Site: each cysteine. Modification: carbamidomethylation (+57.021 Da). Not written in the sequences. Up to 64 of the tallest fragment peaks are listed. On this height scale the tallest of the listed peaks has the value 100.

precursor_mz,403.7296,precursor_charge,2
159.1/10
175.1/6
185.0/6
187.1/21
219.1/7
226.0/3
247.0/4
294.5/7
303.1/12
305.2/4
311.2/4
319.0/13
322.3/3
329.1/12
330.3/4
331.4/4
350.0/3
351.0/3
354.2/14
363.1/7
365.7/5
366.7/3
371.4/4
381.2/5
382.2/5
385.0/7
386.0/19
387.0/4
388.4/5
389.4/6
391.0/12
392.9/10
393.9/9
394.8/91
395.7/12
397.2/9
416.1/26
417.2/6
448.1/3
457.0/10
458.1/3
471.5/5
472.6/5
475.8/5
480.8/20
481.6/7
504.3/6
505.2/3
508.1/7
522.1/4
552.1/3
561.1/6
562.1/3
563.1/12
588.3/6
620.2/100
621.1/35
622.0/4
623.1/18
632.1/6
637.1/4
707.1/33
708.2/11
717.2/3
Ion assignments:
m/z 175.1: y1
m/z 303.1: y2
m/z 416.1: y3
m/z 563.1: y4
m/z 620.2: y5
m/z 707.1: y6
m/z 354.2: y6++
m/z 187.1: b2
m/z 391.0: b4
m/z 504.3: b5
m/z 632.1: b6
m/z 226.0: b3-H2O
m/z 159.1: a2
m/z 363.1: a4
m/z 394.8: parent-H2O++
m/z 417.2: y3 isotope
m/z 621.1: y5 isotope
m/z 708.2: y6 isotope
ID: VSGFLQR
Confidence in the match: confident, 99%
Not ruled out: -
Monoisotopic mass: 805.4446 Da | Precursor error: +0.0 ppm | Intensity explained: 58% | Bond coverage: 6 of 6 | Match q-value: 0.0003 | Order taken from the database: none

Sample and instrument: Organism of origin: Ceratopteris richardii. Sample conditions: run type: fraction series; material: frond extract; extract: native extract, size exclusion chromatography. Enzymatic digestion was performed using trypsin. Analysis was carried out on Orbitrap Fusion. The fragment scans are low resolution (about ±0.5 m/z).